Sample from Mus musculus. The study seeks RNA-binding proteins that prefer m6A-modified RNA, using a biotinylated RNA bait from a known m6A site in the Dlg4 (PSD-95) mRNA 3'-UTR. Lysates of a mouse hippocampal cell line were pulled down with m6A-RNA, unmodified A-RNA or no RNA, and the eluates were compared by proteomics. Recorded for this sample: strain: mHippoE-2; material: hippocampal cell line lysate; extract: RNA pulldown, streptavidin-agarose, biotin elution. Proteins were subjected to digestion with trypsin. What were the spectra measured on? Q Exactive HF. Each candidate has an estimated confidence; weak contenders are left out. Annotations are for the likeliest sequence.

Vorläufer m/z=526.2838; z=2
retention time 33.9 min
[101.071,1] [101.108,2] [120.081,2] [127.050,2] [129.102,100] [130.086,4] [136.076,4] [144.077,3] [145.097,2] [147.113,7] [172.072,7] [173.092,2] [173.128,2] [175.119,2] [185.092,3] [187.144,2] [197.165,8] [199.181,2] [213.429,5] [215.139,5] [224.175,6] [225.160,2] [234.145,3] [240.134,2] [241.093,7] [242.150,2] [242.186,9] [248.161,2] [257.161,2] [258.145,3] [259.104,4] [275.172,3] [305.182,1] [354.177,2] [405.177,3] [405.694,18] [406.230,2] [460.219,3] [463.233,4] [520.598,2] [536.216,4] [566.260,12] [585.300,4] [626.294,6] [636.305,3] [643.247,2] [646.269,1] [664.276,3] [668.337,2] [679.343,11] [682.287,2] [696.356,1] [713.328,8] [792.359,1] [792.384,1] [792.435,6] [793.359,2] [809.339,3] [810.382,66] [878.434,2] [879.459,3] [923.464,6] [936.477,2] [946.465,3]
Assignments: y1 +K (147.113), y2 +Q (275.172), y4 +GM (463.233), y5 +Y (626.294), y6 +S (713.328), y7 +P (810.382), y7++ (405.694), y8 +L (923.464), b2 +KL (242.186), y1-H2O (129.102), y1-NH3 (130.086), y2-H2O (257.161), y2-NH3 (258.145), y7-NH3 (793.359), b2-H2O (224.175), b2-NH3 (225.160), a1 (101.108), internal PSYG (405.177), internal PSYGM (536.216), internal PSYGMQ (664.276), immonium Q (101.071), immonium Y (136.076)
Sequences that fit:
#1 KLPSYGMQK | secure
Modified residues: none | Chemical formula: C47H78N12O13S | Mass error: -0.1 ppm | Matched intensity: 66% | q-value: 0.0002 | Organism: Mus musculus | Neutral mass: 1050.553 Da | Order taken from the database: G6-M7